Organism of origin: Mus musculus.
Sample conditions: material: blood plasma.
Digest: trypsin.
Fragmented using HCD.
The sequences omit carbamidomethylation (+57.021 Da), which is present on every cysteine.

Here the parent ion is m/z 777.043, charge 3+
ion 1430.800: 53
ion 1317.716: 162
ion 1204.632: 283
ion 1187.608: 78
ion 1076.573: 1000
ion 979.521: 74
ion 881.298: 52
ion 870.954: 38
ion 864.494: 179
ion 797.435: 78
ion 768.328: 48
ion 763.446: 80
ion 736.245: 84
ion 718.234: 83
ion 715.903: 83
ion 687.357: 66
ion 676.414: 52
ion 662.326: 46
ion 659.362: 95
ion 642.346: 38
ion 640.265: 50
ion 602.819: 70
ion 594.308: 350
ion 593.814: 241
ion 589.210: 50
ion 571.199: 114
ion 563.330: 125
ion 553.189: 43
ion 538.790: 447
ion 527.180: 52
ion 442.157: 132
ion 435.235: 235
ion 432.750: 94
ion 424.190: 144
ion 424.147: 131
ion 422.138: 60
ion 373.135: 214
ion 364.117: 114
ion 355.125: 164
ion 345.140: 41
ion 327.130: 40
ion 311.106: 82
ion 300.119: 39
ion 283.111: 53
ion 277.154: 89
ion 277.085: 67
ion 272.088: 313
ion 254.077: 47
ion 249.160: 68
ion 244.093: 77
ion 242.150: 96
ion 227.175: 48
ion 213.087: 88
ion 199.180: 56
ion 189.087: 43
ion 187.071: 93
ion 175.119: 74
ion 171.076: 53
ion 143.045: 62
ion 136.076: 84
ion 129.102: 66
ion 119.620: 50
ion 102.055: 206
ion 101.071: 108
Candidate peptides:
1. [+27.9949]-GGETSEM[+15.9949]YLIQPDTSIKPYR | probable
Chemical formula: C101H157N25O36S; Calculated mass: 2328.0944 Da; Intensity explained: 92%; Bonds covered: 16 of 19; Species: Mus musculus
Assignments: immonium Q at 101.071, immonium E at 102.055, immonium Y at 136.076, b2 at 143.045, internal TS-18 at 171.076, y1 at 175.119, internal GE at 187.071, internal TS at 189.087, internal LI-28 at 199.180, internal PD at 213.087, internal LI at 227.175, internal IQ at 242.150, a3 at 244.093, internal YL-28 at 249.160, b3-18 at 254.077, b3 at 272.088, internal EM[+15.9949] at 277.085, internal YL at 277.154, internal M[+15.9949]Y-28 at 283.111, internal M[+15.9949]Y at 311.106, a4 at 345.140, b4-18 at 355.125, internal SEM[+15.9949] at 364.117, b4 at 373.135, internal M[+15.9949]YL at 424.190, y7(2+) at 432.750, y3 at 435.235, b5-18 at 442.157, internal SEM[+15.9949]Y at 527.180, y9(2+) at 538.790, y4 at 563.330, b6-18 at 571.199, b6 at 589.210, y10-18(2+) at 593.814, y10-17(2+) at 594.308, y10(2+) at 602.819, internal PDTSIK at 642.346, y11(2+) at 659.362, y5 at 676.414, y12(2+) at 715.903, b7-18 at 718.234, b7 at 736.245, y6 at 763.446, y13(2+) at 797.435, y7 at 864.494, y14(2+) at 870.954, b8-18 at 881.298, y8 at 979.521, y9 at 1076.573, y10-17 at 1187.608, y10 at 1204.632, y11 at 1317.716, y12 at 1430.800